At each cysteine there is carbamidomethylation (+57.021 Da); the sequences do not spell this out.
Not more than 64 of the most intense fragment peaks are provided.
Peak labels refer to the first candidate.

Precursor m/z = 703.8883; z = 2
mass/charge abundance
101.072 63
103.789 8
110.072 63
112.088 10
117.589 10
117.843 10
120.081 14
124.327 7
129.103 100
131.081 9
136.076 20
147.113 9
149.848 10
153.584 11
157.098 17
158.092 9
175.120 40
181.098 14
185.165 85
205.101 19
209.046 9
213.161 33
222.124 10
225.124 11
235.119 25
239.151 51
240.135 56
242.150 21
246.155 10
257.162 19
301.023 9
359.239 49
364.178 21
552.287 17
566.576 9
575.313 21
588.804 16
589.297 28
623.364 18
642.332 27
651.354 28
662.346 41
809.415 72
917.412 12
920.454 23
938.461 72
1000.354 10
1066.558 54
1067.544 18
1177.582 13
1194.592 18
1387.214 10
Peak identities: imm(Q) (101.072), imm(R-NH3) (112.088), imm(F) (120.081), y1-NH3 (158.092), y1 (175.120), a2 (185.165), b2 (213.161), int. IQ (242.150), y2 (246.155), int. QK (257.162), y3 (359.239), y5 (575.313), y10-H2O++ (588.804), y10-NH3++ (589.297), y6 (662.346), y7 (809.415), y8-H2O (920.454), y8 (938.461), y9 (1066.558), y10-NH3 (1177.582), y10 (1194.592)
First choice: VIQKEFSTDLAR - very strong
PTMs: none
Molecular formula: C62H103N17O20
Share of listed intensity explained: 52%
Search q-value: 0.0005
Protein match: Lipoprotein LPP20-like domain-containing protein (NITMOv2_3175, A0A0K2GFE9)
Location: 332-343
Precursor neutral mass: 1405.762 Da
Residues the ladder does not order: V1-I2, T8-D9

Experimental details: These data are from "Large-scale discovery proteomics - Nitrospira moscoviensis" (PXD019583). Sample species: Nitrospira moscoviensis. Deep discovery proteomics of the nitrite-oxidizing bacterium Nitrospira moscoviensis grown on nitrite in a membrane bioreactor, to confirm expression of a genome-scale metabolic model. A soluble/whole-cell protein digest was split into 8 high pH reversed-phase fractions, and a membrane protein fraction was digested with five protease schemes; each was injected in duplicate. Sample conditions: strain: M-1; genome: NZ_CP011801.1; material: cells; medium: NOB mineral salts medium with nitrite; setting: membrane bioreactor, steady state; extract: membrane protein fraction (DDM solubilised). Protein cleavage by trypsin. The experiment used Q Exactive as its mass spectrometer.